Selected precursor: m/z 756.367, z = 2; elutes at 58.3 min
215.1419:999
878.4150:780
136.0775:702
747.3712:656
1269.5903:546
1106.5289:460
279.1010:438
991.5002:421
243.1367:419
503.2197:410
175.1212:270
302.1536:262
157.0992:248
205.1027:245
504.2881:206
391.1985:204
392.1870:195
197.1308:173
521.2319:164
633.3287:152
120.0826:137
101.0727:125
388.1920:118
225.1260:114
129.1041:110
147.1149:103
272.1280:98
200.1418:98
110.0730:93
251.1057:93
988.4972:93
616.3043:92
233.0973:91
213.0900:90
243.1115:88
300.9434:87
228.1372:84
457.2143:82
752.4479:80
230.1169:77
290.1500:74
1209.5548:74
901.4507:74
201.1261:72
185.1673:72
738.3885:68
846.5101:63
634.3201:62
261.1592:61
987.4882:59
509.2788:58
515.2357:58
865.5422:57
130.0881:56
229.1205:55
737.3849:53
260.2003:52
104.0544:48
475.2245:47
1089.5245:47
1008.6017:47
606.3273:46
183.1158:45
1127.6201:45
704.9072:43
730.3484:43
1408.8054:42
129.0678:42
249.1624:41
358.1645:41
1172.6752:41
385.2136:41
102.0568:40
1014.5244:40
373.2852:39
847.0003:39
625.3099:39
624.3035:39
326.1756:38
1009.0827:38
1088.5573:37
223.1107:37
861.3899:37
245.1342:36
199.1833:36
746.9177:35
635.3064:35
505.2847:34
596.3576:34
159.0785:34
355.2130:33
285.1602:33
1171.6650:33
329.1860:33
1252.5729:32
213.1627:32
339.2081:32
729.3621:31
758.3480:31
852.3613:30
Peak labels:
ion	m/z
y1	175.12
y2	290.15
y3	391.20
y4	504.29
y5	633.33
y6	747.37
y7	878.42
y8	991.50
y9	1106.53
y10	1269.59
y10²⁺	635.31
b2	243.14
b4	521.23
b5	634.32
y6-H2O	729.36
y6-NH3	730.35
y10-NH3	1252.57
b2-H2O	225.13
b3-H2O	388.19
b4-H2O	503.22
b5-H2O	616.30
b7-H2O	861.39
a1	102.06
a2	215.14
internal-DL-CO	201.13
internal-DL	229.12
internal-LM	245.13
internal-YD-CO	251.11
internal-YD	279.10
internal-IYD	392.19
imm(M)	104.05
imm(Y)	136.08
Proposed peptide: EIYDLMNELTDR, firm
Modified residues: none; Molecular formula: C64H102N16O24S; Calculated mass: 1510.6974 Da; Explained intensity: 63%; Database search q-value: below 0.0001; Neutral mass: 1510.719 Da
Likely co-fragmented peptide: VGDIIIYESIDFK [z=2] - y1 147.11, b2 157.10, b3 272.13, b4 385.21, y8 1014.52, y9 1127.62

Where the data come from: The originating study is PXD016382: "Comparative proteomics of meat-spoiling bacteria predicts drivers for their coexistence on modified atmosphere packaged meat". Sample conditions: material: bacterial cells; medium: meat simulation medium; time: exponential growth phase. Digestion of the proteins employed trypsin. Mass spectrometer Q Exactive HF-X, fragmentation HCD.